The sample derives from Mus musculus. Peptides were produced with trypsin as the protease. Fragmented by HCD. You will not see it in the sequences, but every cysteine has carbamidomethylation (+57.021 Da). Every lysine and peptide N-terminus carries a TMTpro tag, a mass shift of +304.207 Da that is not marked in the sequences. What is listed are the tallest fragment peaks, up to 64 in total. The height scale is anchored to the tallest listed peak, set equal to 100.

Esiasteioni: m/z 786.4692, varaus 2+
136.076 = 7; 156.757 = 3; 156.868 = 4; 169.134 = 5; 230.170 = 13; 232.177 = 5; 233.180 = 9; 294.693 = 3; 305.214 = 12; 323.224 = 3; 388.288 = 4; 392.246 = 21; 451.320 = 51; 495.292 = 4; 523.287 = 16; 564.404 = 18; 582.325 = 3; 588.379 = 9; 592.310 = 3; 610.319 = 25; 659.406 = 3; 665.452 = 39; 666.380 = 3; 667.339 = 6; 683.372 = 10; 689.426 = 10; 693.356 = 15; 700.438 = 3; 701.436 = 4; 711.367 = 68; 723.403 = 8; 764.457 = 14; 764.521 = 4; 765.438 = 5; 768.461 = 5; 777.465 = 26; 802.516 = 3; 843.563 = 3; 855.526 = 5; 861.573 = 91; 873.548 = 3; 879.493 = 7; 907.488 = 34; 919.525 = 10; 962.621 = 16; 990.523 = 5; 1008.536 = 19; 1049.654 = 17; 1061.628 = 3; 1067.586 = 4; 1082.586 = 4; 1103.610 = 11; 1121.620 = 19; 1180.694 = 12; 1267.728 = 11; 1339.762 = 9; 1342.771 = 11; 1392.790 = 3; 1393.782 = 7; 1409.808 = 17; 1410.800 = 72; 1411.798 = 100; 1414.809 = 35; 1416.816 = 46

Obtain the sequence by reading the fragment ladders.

Precursor: m/z 786.4692; charge: 2+; neutral mass: 1570.924 Da.

y series from the C-terminal end, starting value H2O + H+ (19.018):
y1 451.320: +432.302 = K(+304.21)
y2 564.404: +113.084 = L/I
y3 665.452: +101.048 = T
y4 764.521: +99.069 = V
y5 861.573: +97.052 = P
y6 962.621: +101.048 = T
y7 1049.654: +87.033 = S
y8 1180.694: +131.040 = M
Mass difference, last y ion to MH+: 391.24 = S with the terminal +304.21

From a start of one proton (1.007), the b ions read from the N-terminal end:
b1 392.246: +391.239 = S with the terminal +304.21
b2 523.287: +131.041 = M
b3 610.319: +87.032 = S
b4 711.367: +101.048 = T
b6 907.488: +196.121 = a gap, perhaps P + V
b7 1008.536: +101.048 = T
b8 1121.620: +113.084 = L/I
Step from the last b ion to MH+ less water: 432.30 = K(+304.21)

The assignment is SMSTPVTLK, and calculation gives its mass as 1570.925 Da. The ladders do not distinguish L from I.

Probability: 99%
Assigned peaks:
ion	m/z
y5	861.57
b4	711.37
y1	451.32
y3	665.45
b6	907.49
p-H2O 2+	777.47
b3	610.32
b1	392.25
b7	1008.54
b8	1121.62
y2	564.40
y7	1049.65
b2	523.29
y6	962.62
b4-H2O	693.36
whole tag	305.21
y8	1180.69
b8-H2O	1103.61
a4	683.37
a6	879.49
b7-H2O	990.52
a2	495.29
y4	764.52
a3	582.33
b3-H2O	592.31
y5-H2O	843.56